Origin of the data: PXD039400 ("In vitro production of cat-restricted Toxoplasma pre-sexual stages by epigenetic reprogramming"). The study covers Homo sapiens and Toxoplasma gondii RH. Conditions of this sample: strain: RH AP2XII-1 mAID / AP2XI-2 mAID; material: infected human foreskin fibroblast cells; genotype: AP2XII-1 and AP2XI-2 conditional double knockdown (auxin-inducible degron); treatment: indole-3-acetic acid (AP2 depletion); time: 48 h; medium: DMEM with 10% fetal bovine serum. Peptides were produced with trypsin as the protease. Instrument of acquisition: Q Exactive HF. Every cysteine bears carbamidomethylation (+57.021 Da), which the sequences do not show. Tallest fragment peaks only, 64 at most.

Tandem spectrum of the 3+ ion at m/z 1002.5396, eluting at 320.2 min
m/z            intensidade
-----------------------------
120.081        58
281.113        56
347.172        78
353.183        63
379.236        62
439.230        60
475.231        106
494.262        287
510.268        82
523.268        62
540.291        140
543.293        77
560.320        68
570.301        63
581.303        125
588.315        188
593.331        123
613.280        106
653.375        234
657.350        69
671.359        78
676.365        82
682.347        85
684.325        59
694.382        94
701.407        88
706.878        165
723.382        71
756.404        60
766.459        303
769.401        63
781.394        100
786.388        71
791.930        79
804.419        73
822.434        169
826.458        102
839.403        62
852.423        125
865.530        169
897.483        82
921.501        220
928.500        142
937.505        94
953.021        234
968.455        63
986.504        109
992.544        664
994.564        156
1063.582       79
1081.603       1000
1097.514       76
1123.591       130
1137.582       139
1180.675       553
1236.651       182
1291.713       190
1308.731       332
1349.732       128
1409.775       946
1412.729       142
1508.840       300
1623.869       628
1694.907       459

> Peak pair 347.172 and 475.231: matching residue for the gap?
The observed gap, 128.059, agrees with the residue mass of glutamine (Q), 128.059.

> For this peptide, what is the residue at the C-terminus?
Residue: lysine (K).

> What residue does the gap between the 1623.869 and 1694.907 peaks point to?
The observed gap, 71.038, agrees with the residue mass of alanine (A), 71.037.

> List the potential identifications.
FAQQLLSSEPPLADVTQVSEVLLQQHK - firm, 99%

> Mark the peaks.
540.291 -> y4 | 653.375 -> y5 | 766.459 -> y6 | 865.530 -> y7 | 994.564 -> y8 | 1081.603 -> y9 | 1180.675 -> y10 | 1308.731 -> y11 | 1409.775 -> y12 | 1508.840 -> y13 | 1623.869 -> y14 | 1694.907 -> y15 | 953.021 -> y17++ | 347.172 -> b3 | 475.231 -> b4 | 588.315 -> b5 | 701.407 -> b6 | 523.268 -> y4-NH3 | 1063.582 -> y9-H2O | 1291.713 -> y11-NH3 | 992.544 -> y18-H2O++ | 570.301 -> b5-H2O | 986.504 -> b9-H2O | 560.320 -> a5 | 379.236 -> internal PPLA | 494.262 -> internal PPLAD | 593.331 -> internal PPLADV | 120.081 -> Imm-F